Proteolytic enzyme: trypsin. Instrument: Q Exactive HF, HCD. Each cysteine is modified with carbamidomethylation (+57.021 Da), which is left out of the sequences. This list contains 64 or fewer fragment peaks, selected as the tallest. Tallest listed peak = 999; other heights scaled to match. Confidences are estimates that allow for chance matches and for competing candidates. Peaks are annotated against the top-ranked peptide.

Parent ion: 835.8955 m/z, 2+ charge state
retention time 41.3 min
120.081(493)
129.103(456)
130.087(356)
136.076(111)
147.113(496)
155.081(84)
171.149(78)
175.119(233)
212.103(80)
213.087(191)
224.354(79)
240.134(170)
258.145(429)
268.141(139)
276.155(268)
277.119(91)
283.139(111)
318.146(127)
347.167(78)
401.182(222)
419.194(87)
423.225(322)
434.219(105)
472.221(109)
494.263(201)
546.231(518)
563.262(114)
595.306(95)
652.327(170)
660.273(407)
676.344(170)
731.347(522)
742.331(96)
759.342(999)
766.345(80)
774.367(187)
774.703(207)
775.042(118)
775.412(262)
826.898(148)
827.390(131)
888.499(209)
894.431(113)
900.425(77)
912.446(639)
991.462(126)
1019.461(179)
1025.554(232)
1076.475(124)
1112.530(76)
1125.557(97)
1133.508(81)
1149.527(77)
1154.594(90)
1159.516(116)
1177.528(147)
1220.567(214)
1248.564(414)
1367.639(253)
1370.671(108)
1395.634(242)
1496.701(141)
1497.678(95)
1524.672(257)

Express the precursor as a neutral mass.
The neutral mass is 1669.776 Da, from (m/z − 1.00728) × 2.

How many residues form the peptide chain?
It contains 14 residues.

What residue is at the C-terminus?
K = lysine.

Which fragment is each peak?
* 147.113 = y1
* 276.155 = y2
* 423.225 = y3
* 494.263 = y4
* 595.306 = y5
* 652.327 = y6
* 912.446 = y8
* 1125.557 = y10
* 268.141 = b2
* 546.231 = b4
* 660.273 = b5
* 759.342 = b6
* 1019.461 = b8
* 1076.475 = b9
* 1177.528 = b10
* 1248.564 = b11
* 1395.634 = b12
* 1524.672 = b13
* 129.103 = y1-H2O
* 130.087 = y1-NH3
* 258.145 = y2-H2O
* 894.431 = y8-H2O
* 1159.516 = b10-H2O
* 731.347 = a6
* 991.462 = a8
* 1149.527 = a10
* 1220.567 = a11
* 1367.639 = a12
* 277.119 = internal FE
* 318.146 = internal PYG
* 419.194 = internal PYGT
* 120.081 = immonium F
* 136.076 = immonium Y

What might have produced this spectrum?
(pyro)-QRYDNVPYGTAFEK
Estimated probability: 99%
Likely also present: ATQDTEHLVLEMGAR, charge 2, m/z 835.92; its peaks: y1 175.119, y4 434.219, y5 563.262, y6 676.344, y7 775.412, y8 888.499, y9 1025.554, y10 1154.594, y12 1370.671, b14 1496.701